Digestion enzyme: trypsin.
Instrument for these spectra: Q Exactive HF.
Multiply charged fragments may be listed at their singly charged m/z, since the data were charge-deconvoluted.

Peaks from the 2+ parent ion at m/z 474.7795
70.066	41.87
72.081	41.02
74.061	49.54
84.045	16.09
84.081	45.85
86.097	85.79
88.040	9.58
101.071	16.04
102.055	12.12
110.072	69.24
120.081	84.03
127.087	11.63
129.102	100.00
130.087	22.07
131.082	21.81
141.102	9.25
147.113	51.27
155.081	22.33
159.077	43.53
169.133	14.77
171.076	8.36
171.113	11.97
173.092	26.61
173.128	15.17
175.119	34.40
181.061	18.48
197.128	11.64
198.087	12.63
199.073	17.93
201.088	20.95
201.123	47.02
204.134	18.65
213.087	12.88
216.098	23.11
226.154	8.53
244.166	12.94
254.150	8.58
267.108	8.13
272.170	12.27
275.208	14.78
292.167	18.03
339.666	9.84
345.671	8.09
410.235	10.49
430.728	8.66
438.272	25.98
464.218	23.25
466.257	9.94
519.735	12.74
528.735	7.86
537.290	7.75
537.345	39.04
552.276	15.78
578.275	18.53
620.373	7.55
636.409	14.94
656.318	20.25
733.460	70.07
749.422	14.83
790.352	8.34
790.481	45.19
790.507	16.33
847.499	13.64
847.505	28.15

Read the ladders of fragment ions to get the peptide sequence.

Precursor m/z 474.7795, charge 2+, neutral mass 947.544 Da.

y ladder, read from the C-terminal end, beginning with water plus a proton (19.018):
y1 147.113: +128.095 = K
y2 275.208: +128.095 = K
y3 438.272: +163.064 = Y
y4 537.345: +99.073 = V
y5 636.409: +99.064 = V
y6 733.460: +97.051 = P
y7 790.481: +57.021 = G
y8 847.505: +57.024 = G
Going from the last y ion to the whole peptide (MH+): 101.05 = T

Series: b; read from: N-terminus; start: a proton (1.007):
b2 159.077: +158.070 = a mass that would fit A + S, or G + T
b3 216.098: +57.021 = G

The match is the peptide TGGPVVYKK. Its calculated mass is 947.544 Da.

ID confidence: 0.99
Labelled peaks: 147.11 (y1), 275.21 (y2), 438.27 (y3), 537.35 (y4), 636.41 (y5), 733.46 (y6), 790.48 (y7), 847.51 (y8), 159.08 (b2), 216.10 (b3), 129.10 (y1-H2O), 130.09 (y1-NH3), 198.09 (b3-H2O), 74.06 (a1), 131.08 (a2), 254.15 (int GPV), 70.07 (imm P), 72.08 (imm V), 84.08 (imm K-NH3)